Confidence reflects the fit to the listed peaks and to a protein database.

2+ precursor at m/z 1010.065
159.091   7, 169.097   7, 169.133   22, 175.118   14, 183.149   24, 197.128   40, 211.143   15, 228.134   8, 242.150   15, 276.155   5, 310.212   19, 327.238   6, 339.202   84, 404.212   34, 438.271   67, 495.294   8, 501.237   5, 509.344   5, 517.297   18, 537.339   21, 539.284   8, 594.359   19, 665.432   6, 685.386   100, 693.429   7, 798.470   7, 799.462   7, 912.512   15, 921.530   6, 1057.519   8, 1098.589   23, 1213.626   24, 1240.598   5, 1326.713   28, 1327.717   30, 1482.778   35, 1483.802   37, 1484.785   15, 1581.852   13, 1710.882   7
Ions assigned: y(2) +EK (276.155) | y(4) +GA (404.212) | y(5) +L (517.297) | y(7) +PA (685.386) | y(8) +L (798.470) | y(9) +N (912.512) | y(10) +W (1098.589) | y(11) +D (1213.626) | y(12) +I (1326.713) | y(14) +GV (1482.778) | y(15) +V (1581.852) | b(2) +VP (197.128) | b(3) +I (310.212) | b(4) +Q (438.271) | b(5) +V (537.339) | b(6) +G (594.359) | b(7) +V (693.429) | b(9) +ID (921.530) | a(2) (169.133) | a(5) (509.344) | a(7) (665.432) | internal-PA (169.097) | internal-PI-CO (183.149) | internal-PI (211.143) | internal-QV (228.134) | internal-IQ (242.150) | internal-PIQ (339.202) | internal-PIQVG (495.294) | internal-PALGAE (539.284) | imm W (159.091) | y(12) M+1 (1327.717)
First choice: VPIQVGVIDWNLPALGAEK
Est. probability: 0.99
Competing matches: none
Modifications: none
Matched intensity: 87%
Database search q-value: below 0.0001
Species: Ruegeria pomeroyi
Observed mass: 2018.115 Da

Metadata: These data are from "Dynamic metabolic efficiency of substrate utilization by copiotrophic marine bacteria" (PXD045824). The study covers Alteromonas macleodii and Ruegeria pomeroyi DSS-3. Experimental condition: strain: DSS-3; material: cells; medium: acetate. Digested with trypsin. Instrument used: Orbitrap Fusion.